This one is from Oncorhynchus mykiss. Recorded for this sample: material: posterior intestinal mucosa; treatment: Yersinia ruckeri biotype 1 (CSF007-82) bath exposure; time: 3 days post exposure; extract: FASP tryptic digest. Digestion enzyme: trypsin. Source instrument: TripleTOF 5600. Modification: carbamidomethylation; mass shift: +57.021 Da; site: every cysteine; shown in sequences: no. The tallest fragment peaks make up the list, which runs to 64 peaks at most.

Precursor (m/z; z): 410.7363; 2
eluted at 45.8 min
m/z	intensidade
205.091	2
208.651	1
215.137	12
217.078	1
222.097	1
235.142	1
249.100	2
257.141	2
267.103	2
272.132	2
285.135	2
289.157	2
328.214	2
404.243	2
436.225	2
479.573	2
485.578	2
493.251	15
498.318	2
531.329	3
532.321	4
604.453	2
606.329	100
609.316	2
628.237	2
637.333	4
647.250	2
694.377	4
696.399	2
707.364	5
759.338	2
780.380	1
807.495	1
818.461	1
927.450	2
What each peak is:
215.137,b(2)
272.132,y(2)-NH3
289.157,y(2)
328.214,b(3)
436.225,y(3)
493.251,y(4)
532.321,b(5)
606.329,y(5)
Best candidate: TILGFNR
Posterior probability: 0.98
PTMs: none
Formula: C37H61N11O10
Calculated monoisotopic mass: 819.4603 Da
Error: -2.7 ppm
Share of listed intensity explained: 73%
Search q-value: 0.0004
Neutral mass: 819.458 Da
Order not shown by the fragments: T1-I2, N6-R7